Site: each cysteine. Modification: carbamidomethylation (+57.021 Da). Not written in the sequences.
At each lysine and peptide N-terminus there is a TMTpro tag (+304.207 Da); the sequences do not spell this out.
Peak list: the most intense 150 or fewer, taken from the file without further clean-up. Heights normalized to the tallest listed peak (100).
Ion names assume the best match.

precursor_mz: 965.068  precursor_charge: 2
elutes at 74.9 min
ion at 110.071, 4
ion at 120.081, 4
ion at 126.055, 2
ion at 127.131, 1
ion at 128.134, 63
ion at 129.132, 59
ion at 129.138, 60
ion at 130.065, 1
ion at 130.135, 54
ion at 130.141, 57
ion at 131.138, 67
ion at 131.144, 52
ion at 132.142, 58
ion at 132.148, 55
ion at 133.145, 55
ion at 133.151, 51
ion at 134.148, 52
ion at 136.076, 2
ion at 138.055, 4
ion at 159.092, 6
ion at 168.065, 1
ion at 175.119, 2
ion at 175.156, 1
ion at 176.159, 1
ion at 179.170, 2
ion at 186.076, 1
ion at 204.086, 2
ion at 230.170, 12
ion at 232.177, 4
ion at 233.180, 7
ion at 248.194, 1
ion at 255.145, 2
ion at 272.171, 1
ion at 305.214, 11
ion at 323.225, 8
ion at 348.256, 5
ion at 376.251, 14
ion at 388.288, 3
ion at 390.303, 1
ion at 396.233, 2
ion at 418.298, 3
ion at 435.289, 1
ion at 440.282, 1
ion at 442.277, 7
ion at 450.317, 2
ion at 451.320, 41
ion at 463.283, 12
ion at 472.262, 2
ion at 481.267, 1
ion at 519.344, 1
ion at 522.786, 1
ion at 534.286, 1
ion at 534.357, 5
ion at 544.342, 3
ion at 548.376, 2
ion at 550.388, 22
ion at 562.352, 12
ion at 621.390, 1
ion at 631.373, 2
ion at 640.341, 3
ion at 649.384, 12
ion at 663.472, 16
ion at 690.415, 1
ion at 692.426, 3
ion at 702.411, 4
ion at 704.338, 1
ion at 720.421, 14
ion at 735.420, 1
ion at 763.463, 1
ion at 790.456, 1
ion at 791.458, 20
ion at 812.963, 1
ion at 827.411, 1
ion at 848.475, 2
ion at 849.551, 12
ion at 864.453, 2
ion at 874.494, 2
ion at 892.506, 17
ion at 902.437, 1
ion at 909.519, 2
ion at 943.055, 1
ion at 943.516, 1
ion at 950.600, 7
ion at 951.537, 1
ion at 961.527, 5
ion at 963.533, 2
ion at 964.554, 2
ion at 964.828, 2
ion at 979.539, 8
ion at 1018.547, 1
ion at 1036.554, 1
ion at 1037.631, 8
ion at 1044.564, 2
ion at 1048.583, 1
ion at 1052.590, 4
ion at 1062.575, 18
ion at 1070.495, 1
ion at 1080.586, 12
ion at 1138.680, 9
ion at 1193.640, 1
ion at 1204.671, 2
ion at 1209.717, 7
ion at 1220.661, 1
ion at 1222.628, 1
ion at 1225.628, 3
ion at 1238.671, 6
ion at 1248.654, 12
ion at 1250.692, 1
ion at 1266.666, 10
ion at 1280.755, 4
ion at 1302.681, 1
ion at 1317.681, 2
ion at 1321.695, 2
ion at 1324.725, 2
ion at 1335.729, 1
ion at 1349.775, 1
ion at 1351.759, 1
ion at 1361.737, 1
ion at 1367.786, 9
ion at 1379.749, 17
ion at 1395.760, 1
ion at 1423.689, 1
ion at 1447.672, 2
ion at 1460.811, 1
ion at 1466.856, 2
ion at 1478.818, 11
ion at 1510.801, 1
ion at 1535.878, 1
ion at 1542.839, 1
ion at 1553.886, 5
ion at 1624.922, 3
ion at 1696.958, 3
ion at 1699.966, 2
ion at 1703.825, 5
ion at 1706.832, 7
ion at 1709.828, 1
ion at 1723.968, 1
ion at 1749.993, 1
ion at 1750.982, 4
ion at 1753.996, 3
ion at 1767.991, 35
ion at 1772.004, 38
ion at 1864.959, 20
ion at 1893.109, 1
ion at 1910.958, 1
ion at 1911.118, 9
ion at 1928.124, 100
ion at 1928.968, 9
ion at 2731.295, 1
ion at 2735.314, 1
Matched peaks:
451.320  y1
550.388  y2
663.472  y3
849.551  y4
950.600  y5
1037.631  y6
1138.680  y7
1209.717  y8
1280.755  y9
1367.786  y10
1466.856  y11
1553.886  y12
376.251  b1
463.283  b2
562.352  b3
649.384  b4
720.421  b5
791.458  b6
892.506  b7
979.539  b8
1080.586  b9
1266.666  b10
1379.749  b11
1478.818  b12
1349.775  y10-18
1535.878  y12-18
544.342  b3-18
631.373  b4-18
702.411  b5-18
874.494  b7-18
961.527  b8-18
1062.575  b9-18
1248.654  b10-18
1361.737  b11-18
1460.811  b12-18
348.256  a1
435.289  a2
534.357  a3
621.390  a4
692.426  a5
763.463  a6
951.537  a8
1052.590  a9
1238.671  a10
1351.759  a11
159.092  imm W
305.214  intact tag
127.131  reporter
128.134  reporter
129.132  reporter
129.138  reporter
130.135  reporter
130.141  reporter
131.138  reporter
131.144  reporter
132.142  reporter
132.148  reporter
133.145  reporter
133.151  reporter
134.148  reporter
Best hit: ASVSAATSTWLVK (prob. 0.99)
Cleavages seen: 12 of 12; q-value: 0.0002

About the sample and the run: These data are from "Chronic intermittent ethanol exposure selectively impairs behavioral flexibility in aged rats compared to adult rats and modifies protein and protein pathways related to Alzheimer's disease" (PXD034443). Organism(s): Rattus norvegicus. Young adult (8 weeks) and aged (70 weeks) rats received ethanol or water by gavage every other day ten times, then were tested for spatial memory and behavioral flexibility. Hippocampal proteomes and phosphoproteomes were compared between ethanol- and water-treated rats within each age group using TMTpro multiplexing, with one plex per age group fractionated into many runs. Proteins were subjected to digestion with trypsin. Mass spectrometer used: Q Exactive HF.